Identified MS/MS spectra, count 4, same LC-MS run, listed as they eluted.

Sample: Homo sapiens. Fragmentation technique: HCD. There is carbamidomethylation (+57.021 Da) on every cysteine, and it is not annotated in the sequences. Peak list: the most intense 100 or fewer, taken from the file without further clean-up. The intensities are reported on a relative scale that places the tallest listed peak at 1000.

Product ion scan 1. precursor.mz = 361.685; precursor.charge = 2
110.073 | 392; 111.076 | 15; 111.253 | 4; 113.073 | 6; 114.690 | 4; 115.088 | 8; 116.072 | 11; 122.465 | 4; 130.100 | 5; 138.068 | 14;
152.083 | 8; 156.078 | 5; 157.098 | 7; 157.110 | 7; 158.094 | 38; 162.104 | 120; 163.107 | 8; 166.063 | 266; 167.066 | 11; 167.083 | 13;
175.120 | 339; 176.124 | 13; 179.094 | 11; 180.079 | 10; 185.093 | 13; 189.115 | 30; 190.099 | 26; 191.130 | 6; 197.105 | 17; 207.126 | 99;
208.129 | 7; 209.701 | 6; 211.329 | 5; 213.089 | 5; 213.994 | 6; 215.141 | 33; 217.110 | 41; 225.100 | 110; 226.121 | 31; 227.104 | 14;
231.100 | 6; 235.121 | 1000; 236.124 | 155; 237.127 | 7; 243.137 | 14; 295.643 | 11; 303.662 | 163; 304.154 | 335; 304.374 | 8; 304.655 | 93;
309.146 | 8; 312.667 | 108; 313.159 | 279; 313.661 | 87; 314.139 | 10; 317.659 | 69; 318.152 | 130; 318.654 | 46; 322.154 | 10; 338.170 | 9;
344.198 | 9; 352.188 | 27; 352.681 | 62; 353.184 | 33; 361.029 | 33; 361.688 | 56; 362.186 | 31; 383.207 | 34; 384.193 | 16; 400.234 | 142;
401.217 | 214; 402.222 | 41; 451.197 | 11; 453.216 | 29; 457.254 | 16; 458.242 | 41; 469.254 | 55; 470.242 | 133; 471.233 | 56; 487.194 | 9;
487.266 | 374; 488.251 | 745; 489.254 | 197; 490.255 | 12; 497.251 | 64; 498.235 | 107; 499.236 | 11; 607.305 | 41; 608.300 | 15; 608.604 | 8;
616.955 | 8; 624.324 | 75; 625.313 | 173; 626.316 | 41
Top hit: PHSPQ[Deamidated]R
Certainty: good
Could also be: none
Bonds covered: 4 of 5; Protein's organism: Homo sapiens
Assignments: 110.073 immonium H | 111.076 immonium H M+1 | 157.098 internal SP-CO | 157.110 y1-H2O | 158.094 y1-NH3 | 167.083 internal SP-H2O | 175.120 y1 | 176.124 y1 M+1 | 185.093 internal SP | 197.105 internal HS-CO | 207.126 a2 | 208.129 a2 M+1 | 217.110 b2-H2O | 225.100 internal HS | 227.104 internal PQ[Deamidated] | 235.121 b2 | 236.124 b2 M+1 | 237.127 b2 M+2 | 304.154 y5-H2O^2 | 304.655 y5-H2O^2 M+1 | 313.159 y5^2 | 313.661 y5^2 M+1 | 314.139 internal SPQ[Deamidated] | 322.154 b3 | 352.681 precursor-H2O^2 | 353.184 precursor-H2O^2 M+1 | 361.688 precursor^2 | 362.186 precursor^2 M+1 | 383.207 y3-H2O | 384.193 y3-NH3 | 401.217 y3 | 402.222 y3 M+1 | 451.197 internal HSPQ[Deamidated] | 470.242 y4-H2O | 488.251 y4 | 489.254 y4 M+1 | 490.255 y4 M+2 | 607.305 y5-H2O | 625.313 y5 | 626.316 y5 M+1

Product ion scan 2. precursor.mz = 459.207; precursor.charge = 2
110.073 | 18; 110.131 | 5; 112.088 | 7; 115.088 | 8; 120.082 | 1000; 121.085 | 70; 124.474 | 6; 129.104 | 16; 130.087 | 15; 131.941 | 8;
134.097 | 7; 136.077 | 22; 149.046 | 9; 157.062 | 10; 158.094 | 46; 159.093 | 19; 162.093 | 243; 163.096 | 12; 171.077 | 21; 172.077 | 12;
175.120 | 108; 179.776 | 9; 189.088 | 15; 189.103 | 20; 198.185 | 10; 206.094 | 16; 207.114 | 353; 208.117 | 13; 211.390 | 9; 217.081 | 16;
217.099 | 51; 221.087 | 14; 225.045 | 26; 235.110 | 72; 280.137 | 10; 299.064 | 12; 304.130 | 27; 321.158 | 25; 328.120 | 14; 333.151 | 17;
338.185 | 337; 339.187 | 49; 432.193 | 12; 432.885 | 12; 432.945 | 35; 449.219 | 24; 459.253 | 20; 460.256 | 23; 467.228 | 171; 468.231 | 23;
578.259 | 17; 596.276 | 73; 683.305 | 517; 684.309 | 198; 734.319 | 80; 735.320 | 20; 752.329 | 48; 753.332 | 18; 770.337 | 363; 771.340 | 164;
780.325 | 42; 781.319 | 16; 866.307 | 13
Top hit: FSSEQ[Deamidated]YR
Certainty: firm
Could also be: none
Bonds covered: 6 of 6; Protein's organism: Homo sapiens
Assignments: 112.088 immonium R-NH3 | 120.082 immonium F | 121.085 immonium F M+1 | 136.077 immonium Y | 158.094 y1-NH3 | 175.120 y1 | 207.114 a2 | 208.117 a2 M+1 | 217.099 b2-H2O | 235.110 b2 | 304.130 b3-H2O | 321.158 y2-NH3 | 333.151 y5-H2O^2 | 338.185 y2 | 339.187 y2 M+1 | 449.219 y3-H2O | 467.228 y3 | 468.231 y3 M+1 | 578.259 y4-H2O | 596.276 y4 | 683.305 y5 | 684.309 y5 M+1 | 752.329 y6-H2O | 753.332 y6-H2O M+1 | 770.337 y6 | 771.340 y6 M+1

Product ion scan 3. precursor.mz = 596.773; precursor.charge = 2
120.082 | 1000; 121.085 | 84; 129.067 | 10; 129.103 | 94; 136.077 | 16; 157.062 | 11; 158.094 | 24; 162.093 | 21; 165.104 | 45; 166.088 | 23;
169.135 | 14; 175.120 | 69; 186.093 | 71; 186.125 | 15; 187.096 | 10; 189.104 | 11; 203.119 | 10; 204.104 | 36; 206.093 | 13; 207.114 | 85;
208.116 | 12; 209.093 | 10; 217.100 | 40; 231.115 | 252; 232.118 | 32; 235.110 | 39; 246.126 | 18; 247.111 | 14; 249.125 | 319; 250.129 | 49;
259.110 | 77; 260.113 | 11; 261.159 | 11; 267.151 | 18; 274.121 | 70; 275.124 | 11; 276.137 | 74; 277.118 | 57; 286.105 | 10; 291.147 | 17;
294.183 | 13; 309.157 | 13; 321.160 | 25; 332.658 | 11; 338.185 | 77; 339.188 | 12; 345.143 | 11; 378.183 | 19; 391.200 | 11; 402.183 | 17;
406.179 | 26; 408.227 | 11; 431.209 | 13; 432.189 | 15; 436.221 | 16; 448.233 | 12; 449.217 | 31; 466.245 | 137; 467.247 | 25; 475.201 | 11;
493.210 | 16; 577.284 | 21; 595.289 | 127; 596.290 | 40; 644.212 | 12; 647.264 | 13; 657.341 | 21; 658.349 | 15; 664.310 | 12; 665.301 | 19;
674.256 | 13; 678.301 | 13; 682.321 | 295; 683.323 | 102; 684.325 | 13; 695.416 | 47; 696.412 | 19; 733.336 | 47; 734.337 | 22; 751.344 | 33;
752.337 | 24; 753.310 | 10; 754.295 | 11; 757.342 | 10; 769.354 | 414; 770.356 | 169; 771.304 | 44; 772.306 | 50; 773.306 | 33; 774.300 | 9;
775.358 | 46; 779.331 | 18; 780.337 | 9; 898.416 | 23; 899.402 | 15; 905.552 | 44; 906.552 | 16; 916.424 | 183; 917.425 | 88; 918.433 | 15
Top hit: EFFSSEQYR
Certainty: firm
Could also be: none
Bonds covered: 6 of 8; Protein's organism: Homo sapiens
Assignments: 120.082 immonium F | 121.085 immonium F M+1 | 136.077 immonium Y | 158.094 y1-NH3 | 175.120 y1 | 207.114 internal FS-CO | 208.116 internal FS-CO M+1 | 217.100 internal FS-H2O | 235.110 internal FS | 249.125 a2 | 250.129 a2 M+1 | 259.110 b2-H2O | 260.113 b2-H2O M+1 | 277.118 b2 | 321.160 y2-NH3 | 332.658 y5-H2O^2 | 338.185 y2 | 339.188 y2 M+1 | 345.143 internal SEQ | 406.179 b3-H2O | 448.233 y3-H2O | 449.217 y3-NH3 | 466.245 y3 | 467.247 y3 M+1 | 493.210 b4-H2O | 664.310 y5-H2O | 665.301 y5-NH3 | 682.321 y5 | 683.323 y5 M+1 | 684.325 y5 M+2 | 751.344 y6-H2O | 769.354 y6 | 770.356 y6 M+1 | 898.416 y7-H2O | 899.402 y7-NH3 | 916.424 y7 | 917.425 y7 M+1 | 918.433 y7 M+2

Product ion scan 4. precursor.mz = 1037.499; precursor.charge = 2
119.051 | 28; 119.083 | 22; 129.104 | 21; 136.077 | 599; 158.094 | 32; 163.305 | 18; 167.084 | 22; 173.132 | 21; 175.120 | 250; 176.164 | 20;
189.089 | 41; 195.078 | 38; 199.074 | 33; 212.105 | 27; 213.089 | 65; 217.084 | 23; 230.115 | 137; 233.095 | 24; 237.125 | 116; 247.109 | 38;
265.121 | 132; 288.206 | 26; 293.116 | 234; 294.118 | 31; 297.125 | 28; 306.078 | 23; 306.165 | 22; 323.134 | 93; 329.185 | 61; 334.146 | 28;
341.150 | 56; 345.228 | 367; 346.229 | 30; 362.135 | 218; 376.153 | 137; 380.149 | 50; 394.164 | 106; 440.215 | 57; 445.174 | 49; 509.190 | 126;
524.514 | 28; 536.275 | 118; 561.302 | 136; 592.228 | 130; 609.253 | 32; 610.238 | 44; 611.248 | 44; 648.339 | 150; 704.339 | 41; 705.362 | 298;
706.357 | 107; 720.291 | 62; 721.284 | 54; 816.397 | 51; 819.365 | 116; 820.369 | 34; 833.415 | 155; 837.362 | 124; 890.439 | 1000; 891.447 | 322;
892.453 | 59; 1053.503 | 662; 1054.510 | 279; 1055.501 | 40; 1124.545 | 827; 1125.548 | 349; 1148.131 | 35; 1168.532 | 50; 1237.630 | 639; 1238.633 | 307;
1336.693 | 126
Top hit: DTYETQVIAYGQGSSEGLR
Certainty: firm
Could also be: none
Bonds covered: 16 of 18; Protein's organism: Homo sapiens
Assignments: 136.077 immonium Y | 158.094 y1-NH3 | 175.120 y1 | 189.089 a2 | 199.074 b2-H2O | 212.105 internal TQ-H2O | 217.084 b2 | 230.115 internal TQ | 237.125 internal TY-CO | 247.109 internal TY-H2O | 265.121 internal TY | 288.206 y2 | 293.116 internal YE | 294.118 internal YE M+1 | 329.185 internal TQV | 345.228 y3 | 346.229 y3 M+1 | 362.135 b3-H2O | 376.153 internal TYE-H2O | 380.149 b3 | 394.164 internal TYE | 509.190 b4 | 561.302 y5 | 592.228 b5-H2O | 610.238 b5 | 648.339 y6 | 705.362 y7 | 720.291 b6-H2O | 721.284 b6-NH3 | 816.397 y8-NH3 | 819.365 b7-H2O | 820.369 b7-H2O M+1 | 833.415 y8 | 837.362 b7 | 890.439 y9 | 891.447 y9 M+1 | 892.453 y9 M+2 | 1053.503 y10 | 1054.510 y10 M+1 | 1124.545 y11 | 1125.548 y11 M+1 | 1237.630 y12 | 1238.633 y12 M+1 | 1336.693 y13